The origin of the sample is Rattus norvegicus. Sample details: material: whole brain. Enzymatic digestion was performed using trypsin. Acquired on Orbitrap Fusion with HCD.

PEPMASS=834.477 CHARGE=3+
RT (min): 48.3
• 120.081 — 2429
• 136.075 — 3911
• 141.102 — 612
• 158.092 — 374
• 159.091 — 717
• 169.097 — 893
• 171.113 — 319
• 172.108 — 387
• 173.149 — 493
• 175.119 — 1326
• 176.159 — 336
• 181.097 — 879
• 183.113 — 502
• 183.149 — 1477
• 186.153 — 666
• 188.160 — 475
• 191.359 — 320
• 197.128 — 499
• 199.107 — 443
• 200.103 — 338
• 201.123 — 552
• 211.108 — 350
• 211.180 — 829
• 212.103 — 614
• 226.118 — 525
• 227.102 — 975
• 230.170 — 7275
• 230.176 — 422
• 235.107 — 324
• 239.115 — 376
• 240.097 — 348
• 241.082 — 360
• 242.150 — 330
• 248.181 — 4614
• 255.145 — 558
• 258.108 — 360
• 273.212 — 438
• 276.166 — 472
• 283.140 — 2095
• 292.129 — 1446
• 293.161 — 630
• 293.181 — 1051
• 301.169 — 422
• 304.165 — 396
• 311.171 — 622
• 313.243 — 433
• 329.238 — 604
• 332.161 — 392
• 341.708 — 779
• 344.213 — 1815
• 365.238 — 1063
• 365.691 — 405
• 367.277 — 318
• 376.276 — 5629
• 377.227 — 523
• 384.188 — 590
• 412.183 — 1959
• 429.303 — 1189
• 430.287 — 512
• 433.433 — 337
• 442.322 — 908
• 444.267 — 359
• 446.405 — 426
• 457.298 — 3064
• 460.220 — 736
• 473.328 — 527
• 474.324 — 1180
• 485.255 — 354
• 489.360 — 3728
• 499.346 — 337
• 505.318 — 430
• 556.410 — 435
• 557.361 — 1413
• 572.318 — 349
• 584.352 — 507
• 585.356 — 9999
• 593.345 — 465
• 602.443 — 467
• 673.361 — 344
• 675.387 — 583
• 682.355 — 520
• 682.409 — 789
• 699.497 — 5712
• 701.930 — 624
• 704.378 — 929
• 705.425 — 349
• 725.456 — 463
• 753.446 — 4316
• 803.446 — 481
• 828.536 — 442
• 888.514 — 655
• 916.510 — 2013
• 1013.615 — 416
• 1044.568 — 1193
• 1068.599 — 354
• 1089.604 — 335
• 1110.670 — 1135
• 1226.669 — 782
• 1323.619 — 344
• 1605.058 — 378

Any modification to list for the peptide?
Yes; a TMT 6/10/11-plex tag on the N-terminus and a TMT 6/10/11-plex tag on K18.

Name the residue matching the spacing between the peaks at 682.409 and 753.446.
The interval measures 71.037 and matches alanine (A), residue mass 71.037.

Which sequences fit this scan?
(+229.16)-NLQPAYQVTFPGQEPIIK(+229.16)
Confidence in the match: firm

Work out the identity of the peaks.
{"120.081": "Imm-F", "136.075": "Imm-Y", "141.102": "internal PA-28", "169.097": "internal PA", "183.113": "internal VT-18", "199.107": "internal EP-28", "201.123": "internal VT", "226.118": "internal QP", "227.102": "internal EP", "230.170": "whole tag", "235.107": "internal AY", "240.097": "internal QE-18", "242.150": "internal LQ", "258.108": "internal QE", "283.140": "internal PGQ", "292.129": "internal YQ", "332.161": "internal PAY", "344.213": "b1", "376.276": "y1", "412.183": "internal PGQE", "429.303": "a2", "457.298": "b2", "460.220": "internal QPAY", "489.360": "y2", "557.361": "a3", "585.356": "b3", "602.443": "y3", "682.409": "b4", "699.497": "y4", "725.456": "a5", "753.446": "b5", "828.536": "y5", "888.514": "a6", "916.510": "b6", "1013.615": "y7", "1044.568": "b7", "1110.670": "y8", "1226.669": "b9-18"}